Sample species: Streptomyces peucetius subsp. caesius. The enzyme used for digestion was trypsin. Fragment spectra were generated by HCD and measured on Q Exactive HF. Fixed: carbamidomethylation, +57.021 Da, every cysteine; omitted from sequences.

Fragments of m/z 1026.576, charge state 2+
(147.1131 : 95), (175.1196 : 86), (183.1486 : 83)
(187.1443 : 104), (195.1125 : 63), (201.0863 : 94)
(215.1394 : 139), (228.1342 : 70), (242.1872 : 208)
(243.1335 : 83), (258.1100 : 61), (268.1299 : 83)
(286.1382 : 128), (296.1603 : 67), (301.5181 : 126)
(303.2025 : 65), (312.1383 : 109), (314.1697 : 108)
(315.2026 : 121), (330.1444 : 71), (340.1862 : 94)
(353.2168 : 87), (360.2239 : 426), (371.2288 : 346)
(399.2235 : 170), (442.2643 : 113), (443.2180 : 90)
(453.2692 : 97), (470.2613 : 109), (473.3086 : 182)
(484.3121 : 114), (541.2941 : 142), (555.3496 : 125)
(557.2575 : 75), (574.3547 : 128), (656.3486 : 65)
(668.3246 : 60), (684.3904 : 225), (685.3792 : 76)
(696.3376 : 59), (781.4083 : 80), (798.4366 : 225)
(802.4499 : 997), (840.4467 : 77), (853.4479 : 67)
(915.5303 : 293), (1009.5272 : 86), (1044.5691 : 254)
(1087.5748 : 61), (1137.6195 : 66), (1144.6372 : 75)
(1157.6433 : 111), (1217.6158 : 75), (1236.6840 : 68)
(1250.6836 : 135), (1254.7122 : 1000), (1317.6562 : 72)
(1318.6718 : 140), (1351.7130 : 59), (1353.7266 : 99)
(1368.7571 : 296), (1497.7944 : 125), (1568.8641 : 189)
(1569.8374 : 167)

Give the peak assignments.
m/z 147.1131: y1+
m/z 187.1443: int. TI-CO
m/z 201.0863: int. AE
m/z 215.1394: int. TI
m/z 228.1342: int. IGG
m/z 242.1872: b2+
m/z 243.1335: int. EL
m/z 296.1603: int. ELA-H2O
m/z 303.2025: y3+
m/z 314.1697: int. ELA
m/z 340.1862: int. PIE
m/z 353.2168: b3-H2O+
m/z 360.2239: y4+
m/z 371.2288: b3+
m/z 442.2643: int. KELA
m/z 453.2692: int. PIEL
m/z 473.3086: y5+
m/z 484.3121: b4+
m/z 555.3496: b5+
m/z 574.3547: y6+
m/z 684.3904: b6+
m/z 781.4083: b7-NH3+
m/z 798.4366: b7+
m/z 802.4499: y8+
m/z 915.5303: y9+
m/z 1044.5691: y10+
m/z 1137.6195: b10+
m/z 1250.6836: b11+
m/z 1254.7122: y12+
m/z 1351.7130: y13-NH3+
m/z 1368.7571: y13+
m/z 1497.7944: y14+

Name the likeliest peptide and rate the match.
1. LKELAENPIELPMTIGGVK: 99%
Looks chimeric with: GEAAEEITEIAVAVEPEPAK (2+), giving b3+ 258.1100, y3+ 315.2026, y5+ 541.2941, y8+ 840.4467, y13+ 1353.7266